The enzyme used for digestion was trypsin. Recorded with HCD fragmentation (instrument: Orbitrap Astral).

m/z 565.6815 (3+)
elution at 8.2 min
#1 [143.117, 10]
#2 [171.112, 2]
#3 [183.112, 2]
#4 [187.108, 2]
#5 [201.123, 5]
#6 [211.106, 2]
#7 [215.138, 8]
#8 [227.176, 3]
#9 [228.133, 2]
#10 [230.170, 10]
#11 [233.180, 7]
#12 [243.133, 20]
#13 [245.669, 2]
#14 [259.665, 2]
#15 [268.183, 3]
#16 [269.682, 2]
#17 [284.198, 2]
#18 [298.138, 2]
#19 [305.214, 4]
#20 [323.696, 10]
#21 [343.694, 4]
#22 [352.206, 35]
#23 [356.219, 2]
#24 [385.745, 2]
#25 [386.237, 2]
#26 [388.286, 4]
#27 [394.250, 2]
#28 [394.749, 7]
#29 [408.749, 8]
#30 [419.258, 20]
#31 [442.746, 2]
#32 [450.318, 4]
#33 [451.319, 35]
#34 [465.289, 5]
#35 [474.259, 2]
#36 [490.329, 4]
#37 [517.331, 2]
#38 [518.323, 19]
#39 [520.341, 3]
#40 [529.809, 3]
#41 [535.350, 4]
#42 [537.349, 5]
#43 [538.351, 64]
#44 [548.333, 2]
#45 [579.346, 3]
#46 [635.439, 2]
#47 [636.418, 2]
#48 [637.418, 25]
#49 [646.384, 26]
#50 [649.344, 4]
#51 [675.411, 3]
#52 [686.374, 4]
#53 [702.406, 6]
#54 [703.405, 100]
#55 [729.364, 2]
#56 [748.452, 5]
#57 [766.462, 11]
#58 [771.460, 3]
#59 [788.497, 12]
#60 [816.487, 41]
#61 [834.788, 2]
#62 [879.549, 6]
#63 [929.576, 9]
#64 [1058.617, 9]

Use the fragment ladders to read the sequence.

A neutral mass of 1694.023 Da follows from the precursor at m/z 565.6815 with charge 3+.

Here is the y series, read from the C-terminus and starting from water plus a proton (19.018):
y1 451.319: +432.301 = K(+304.21)
y2 538.351: +87.032 = S
y3 637.418: +99.067 = V
y4 766.462: +129.044 = E
y5 879.549: +113.087 = L/I
From the final y ion to the full peptide (MH+): 815.48 = a gap, left open

b ladder, read from the N-terminal end, beginning with a proton (1.007):
b1 419.258: +418.251 = N with the terminal +304.21
b2 518.323: +99.065 = V
b3 646.384: +128.061 = Q
b4 703.405: +57.021 = G
b5 816.487: +113.082 = L/I
b6 929.576: +113.089 = L/I
b7 1058.617: +129.041 = E
MH+ minus water minus the last b ion: 618.40 = a gap, left open

Record: peptide (tmtpro)-NVQGILEVSK(tmtpro), matched; mass 1694.022 Da, calculated. Caveat: nothing in these steps tells L from I.

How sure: very strong
Identified fragments: internal-GI-CO 143.12 | internal-GI 171.11 | internal-VS 187.11 | internal-LE-CO 215.14 | internal-IL 227.18 | internal-VQ 228.13 | internal-LE 243.13 | y2²⁺ 269.68 | internal-GIL 284.20 | cleaved tag 305.21 | internal-ILE 356.22 | b1 419.26 | y1 451.32 | a2 490.33 | b2 518.32 | y2-H2O 520.34 | y2 538.35 | y3 637.42 | b3 646.38 | a4 675.41 | b4-NH3 686.37 | b4 703.41 | y4-H2O 748.45 | y4 766.46 | a5 788.50 | b5 816.49 | y5 879.55 | b6 929.58 | b7 1058.62